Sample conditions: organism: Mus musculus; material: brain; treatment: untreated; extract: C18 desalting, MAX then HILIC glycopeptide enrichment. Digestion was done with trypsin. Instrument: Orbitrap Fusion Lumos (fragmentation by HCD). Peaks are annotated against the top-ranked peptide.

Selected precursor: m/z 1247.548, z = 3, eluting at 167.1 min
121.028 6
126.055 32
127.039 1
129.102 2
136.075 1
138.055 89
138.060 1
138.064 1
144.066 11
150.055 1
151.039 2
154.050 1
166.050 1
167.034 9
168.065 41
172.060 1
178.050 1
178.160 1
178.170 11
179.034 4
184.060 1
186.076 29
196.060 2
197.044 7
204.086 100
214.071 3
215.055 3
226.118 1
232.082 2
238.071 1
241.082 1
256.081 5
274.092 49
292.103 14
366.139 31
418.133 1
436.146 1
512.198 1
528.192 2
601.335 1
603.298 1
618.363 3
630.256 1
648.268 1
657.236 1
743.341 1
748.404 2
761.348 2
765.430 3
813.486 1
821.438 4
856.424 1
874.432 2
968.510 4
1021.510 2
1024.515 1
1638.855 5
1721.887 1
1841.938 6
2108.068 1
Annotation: 618.363 is y5+, 765.430 is y6+ +F, 648.268 is b6+, 761.348 is b7+ +L, 874.432 is b8+ +I, 1021.510 is b9+ +F, 129.102 is y1-H2O+, 601.335 is y5-NH3+, 748.404 is y6-NH3+, 630.256 is b6-H2O+, 743.341 is b7-H2O+, 856.424 is b8-H2O+, 138.055 is HexNAc fragment, 144.066 is HexNAc fragment, 168.065 is HexNAc-2H2O, 186.076 is HexNAc-H2O, 204.086 is HexNAc, 274.092 is NeuAc-H2O, 292.103 is NeuAc, 366.139 is HexHexNAc, 512.198 is HexHexNAcFuc, 528.192 is Hex2HexNAc, 657.236 is HexHexNAcNeuAc, 1638.855 is Y0+, 1841.938 is Y1+
What it could be:
- MTQESALIFPFLN[Glycan:HexNAc5Hex4Fuc1NeuAc1]K as its M+1 isotope (confidence 90%)
PTMs: an N-glycan of composition HexNAc5Hex4Fuc1NeuAc1 on N13
Monoisotopic mass: 3738.6102 Da
Bond coverage: 4 of 13
Order not shown by the fragments: M1-A6, P10-K14